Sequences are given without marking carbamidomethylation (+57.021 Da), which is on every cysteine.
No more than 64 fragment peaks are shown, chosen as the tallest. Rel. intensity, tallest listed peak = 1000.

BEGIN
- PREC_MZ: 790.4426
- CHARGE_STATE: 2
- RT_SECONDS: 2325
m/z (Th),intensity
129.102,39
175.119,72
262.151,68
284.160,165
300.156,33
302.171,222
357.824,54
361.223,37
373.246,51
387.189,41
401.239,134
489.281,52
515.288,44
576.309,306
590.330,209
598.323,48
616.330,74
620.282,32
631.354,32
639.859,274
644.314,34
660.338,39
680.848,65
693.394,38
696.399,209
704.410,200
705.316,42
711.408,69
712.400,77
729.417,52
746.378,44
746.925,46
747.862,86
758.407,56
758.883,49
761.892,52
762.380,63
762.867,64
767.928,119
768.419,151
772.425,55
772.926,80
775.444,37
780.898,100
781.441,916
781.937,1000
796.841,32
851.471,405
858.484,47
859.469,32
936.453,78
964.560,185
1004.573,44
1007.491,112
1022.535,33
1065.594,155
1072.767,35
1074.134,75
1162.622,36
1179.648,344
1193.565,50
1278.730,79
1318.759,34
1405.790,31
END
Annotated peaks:
* 175.119 = y1
* 262.151 = y2
* 361.223 = y3
* 489.281 = y4
* 576.309 = y5
* 704.410 = y6
* 851.471 = y7
* 964.560 = y8
* 1065.594 = y9
* 1179.648 = y10
* 590.330 = y10++
* 1278.730 = y11
* 639.859 = y11++
* 696.399 = y12++
* 746.925 = y13++
* 302.171 = b3
* 401.239 = b4
* 515.288 = b5
* 616.330 = b6
* 729.417 = b7
* 1004.573 = b9
* 1318.759 = b12
* 1405.790 = b13
* 1162.622 = y10-NH3
* 631.354 = y11-NH3++
* 284.160 = b3-H2O
* 598.323 = b6-H2O
* 711.408 = b7-H2O
* 712.400 = b7-NH3
* 858.484 = b8-H2O
* 859.469 = b8-NH3
* 373.246 = a4
* 781.441 = parent-H2O++
* 781.937 = parent-NH3++
Best hit: STLVNTLFKSQVSR (0.99)
Calculated monoisotopic mass: 1578.8730 Da; Backbone bonds with an ion: 13 of 13; Neutral mass: 1578.871 Da

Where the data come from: The sample: run type: standard. For these spectra the fragmentation method was HCD. The sample consists of synthetic peptides.